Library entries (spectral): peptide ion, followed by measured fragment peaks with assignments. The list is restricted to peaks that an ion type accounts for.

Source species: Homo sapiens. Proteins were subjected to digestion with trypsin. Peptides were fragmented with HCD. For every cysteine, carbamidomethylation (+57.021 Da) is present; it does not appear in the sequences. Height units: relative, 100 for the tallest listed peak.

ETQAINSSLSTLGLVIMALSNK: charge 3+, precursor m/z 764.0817
129.102 18 y1-H2O
147.112 7 y1
185.164 5 internal LV-CO
213.159 6 internal LV
261.156 19 y2
316.168 10 internal IMA
341.145 45 b3-H2O
348.187 56 y3
359.155 6 b3
412.181 54 b4-H2O
430.192 27 b4
461.271 34 y4
525.262 19 b5-H2O
532.308 50 y5
543.277 27 b5
657.323 11 b6
663.347 64 y6
776.430 87 y7
813.372 18 b8-H2O
875.500 65 y8
926.459 11 b9-H2O
927.450 11 b9-NH3
988.578 25 y9
1045.604 100 y10
1158.699 17 y11
1302.662 13 b13
1346.760 11 y13
Estimated confidence: almost certain, 99%

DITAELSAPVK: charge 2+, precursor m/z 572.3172
84.045 20 imm(E-H2O)
84.082 15 imm(K-NH3)
86.097 100 imm(L/I)
88.040 8 a1
102.055 11 imm(E)
129.103 20 y1-H2O
130.086 10 y1-NH3
145.098 13 internal TA-CO
147.113 23 y1
169.134 8 internal PV-CO
173.092 9 internal TA
187.144 66 internal IT-CO
197.129 9 internal PV
201.123 81 a2
215.139 27 internal IT
229.119 20 b2
312.156 8 b3-H2O
343.234 28 y3
414.273 7 y4
501.305 10 y5
614.387 11 y6
743.432 15 y7
814.470 13 y8
915.517 16 y9
Estimated confidence: almost certain, 99%

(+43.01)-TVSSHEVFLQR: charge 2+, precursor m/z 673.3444
110.072 100 imm(H)
120.081 60 imm(F)
145.061 39 b1
175.119 96 y1
226.118 77 b2-H2O
244.130 26 b2
303.176 24 y2
313.150 19 b3-H2O
416.260 26 y3
464.755 65 y7 2+
489.267 32 internal EVFL
508.271 21 y8 2+
551.786 31 y9 2+
563.331 56 y4
601.314 23 y10 2+
662.406 62 y5
791.440 87 y6
928.497 44 y7
1015.520 28 y8
1102.568 69 y9
Estimated confidence: almost certain, 99%

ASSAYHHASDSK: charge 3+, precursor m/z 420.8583
110.071 36 imm(H)
129.102 64 y1-H2O
130.086 22 y1-NH3
131.081 55 a2
136.076 26 imm(Y)
147.113 47 y1
159.076 38 b2
209.103 16 internal HA
216.134 18 y2-H2O
228.098 18 b3-H2O
234.145 100 y2
275.125 12 internal HH
301.129 14 internal YH
391.182 15 y7 2+
411.162 25 internal HASD
436.203 17 y4
459.198 10 internal SAYH
507.240 24 y5
508.232 19 y9 2+
551.748 17 y10 2+
595.265 9 y11 2+
626.290 9 y6-H2O
644.300 49 y6
781.359 23 y7
Estimated confidence: almost certain, 99%